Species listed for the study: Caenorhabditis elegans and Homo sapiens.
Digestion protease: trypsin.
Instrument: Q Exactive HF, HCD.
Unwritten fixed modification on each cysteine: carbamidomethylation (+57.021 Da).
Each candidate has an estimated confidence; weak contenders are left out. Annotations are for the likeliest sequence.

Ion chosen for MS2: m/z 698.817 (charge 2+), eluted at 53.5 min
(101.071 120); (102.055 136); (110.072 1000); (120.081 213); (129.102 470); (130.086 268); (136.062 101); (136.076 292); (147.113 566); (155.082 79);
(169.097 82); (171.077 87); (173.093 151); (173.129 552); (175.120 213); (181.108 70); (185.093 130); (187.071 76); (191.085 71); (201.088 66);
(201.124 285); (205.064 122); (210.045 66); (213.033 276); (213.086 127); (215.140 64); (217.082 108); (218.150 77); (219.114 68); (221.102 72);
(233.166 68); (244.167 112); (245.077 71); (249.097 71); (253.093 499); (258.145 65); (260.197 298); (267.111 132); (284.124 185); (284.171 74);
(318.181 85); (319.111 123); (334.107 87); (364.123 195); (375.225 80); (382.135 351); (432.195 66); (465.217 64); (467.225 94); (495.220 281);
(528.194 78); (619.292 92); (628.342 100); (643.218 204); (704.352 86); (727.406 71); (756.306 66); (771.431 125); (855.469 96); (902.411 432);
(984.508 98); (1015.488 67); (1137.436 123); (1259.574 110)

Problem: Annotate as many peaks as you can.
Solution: 147.11 is y1; 260.20 is y2; 375.23 is y3; 619.29 is y5; 902.41 is y8; 1015.49 is y9; 1259.57 is y11; 253.09 is b2; 382.14 is b3; 495.22 is b4; 1137.44 is b10; 129.10 is y1-H2O; 130.09 is y1-NH3; 364.12 is b3-H2O; 467.23 is a4; 169.10 is internal PA; 187.07 is internal AD; 217.08 is internal DE-CO; 245.08 is internal DE; 284.12 is internal PAD; 528.19 is internal PADED; 643.22 is internal PADEDD; 102.06 is imm. E; 110.07 is imm. H

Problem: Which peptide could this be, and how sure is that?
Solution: HDELPADEDDLK
Certainty: 0.99

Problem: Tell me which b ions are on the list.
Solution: b2, b3, b4 and b10.

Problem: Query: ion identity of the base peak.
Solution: The ion at m/z 110.072 is imm. H, corresponding to the immonium ion of histidine.

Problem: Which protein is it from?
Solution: RRM domain-containing protein (rbm-25, H2L2D0, Caenorhabditis elegans), residues 149 to 160.

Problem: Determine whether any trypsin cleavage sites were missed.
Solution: Missed cleavages: none.